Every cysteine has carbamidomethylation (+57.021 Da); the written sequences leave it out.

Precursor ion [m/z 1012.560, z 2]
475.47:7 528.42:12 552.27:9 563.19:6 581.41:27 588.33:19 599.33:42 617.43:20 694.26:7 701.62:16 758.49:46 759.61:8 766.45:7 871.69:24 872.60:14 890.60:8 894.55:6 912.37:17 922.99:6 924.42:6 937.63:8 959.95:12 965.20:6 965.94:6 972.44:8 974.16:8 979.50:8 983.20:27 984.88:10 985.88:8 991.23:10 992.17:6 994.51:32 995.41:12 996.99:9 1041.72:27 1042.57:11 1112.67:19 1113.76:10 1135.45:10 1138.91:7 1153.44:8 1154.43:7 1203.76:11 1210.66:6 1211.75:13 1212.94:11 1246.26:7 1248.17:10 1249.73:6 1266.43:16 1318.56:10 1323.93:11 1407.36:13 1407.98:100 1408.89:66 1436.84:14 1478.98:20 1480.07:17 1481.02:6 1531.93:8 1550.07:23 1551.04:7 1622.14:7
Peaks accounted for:
m/z 588.33: y5
m/z 701.62: y6
m/z 758.49: y7
m/z 871.69: y8
m/z 984.88: y9
m/z 1041.72: y10
m/z 1112.67: y11
m/z 1211.75: y12
m/z 1407.98: y14
m/z 1478.98: y15
m/z 617.43: b8
m/z 912.37: b11
m/z 1153.44: b14
m/z 1323.93: b16
m/z 1436.84: b17
m/z 528.42: b7-H2O
m/z 599.33: b8-H2O
m/z 894.55: b11-H2O
m/z 1249.73: b15-NH3
m/z 1531.93: b18-H2O or y16-H2O
m/z 1550.07: y16 or b18
m/z 759.61: y7 isotope
m/z 872.60: y8 isotope
m/z 985.88: y9 isotope
m/z 1042.57: y10 isotope
m/z 1113.76: y11 isotope
m/z 1154.43: b14 isotope
m/z 1212.94: y12 isotope
m/z 1408.89: y14 isotope
m/z 1480.07: y15 isotope
Top hit: TGGTSAAAPVVAGIIGLLNDAR [firm, 99%]
PTMs: none | Elemental formula: C87H150N26O29 | Explained intensity: 64% | Bonds covered: 10 of 21 | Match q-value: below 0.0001 | Observed mass: 2023.105 Da

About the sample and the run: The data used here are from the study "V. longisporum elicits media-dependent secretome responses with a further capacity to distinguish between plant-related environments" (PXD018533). The sample originates from Verticillium longisporum. Experimental condition: strain: Vl43; material: culture supernatant (exoproteome); medium: simulated xylem medium; time: 4 days in test medium after 4 days pre-culture. The peptides come from proteins digested with trypsin. Spectra were recorded on LTQ Orbitrap Velos using CID fragmentation. Fragments were measured at unit resolution, so match them within 0.5 m/z.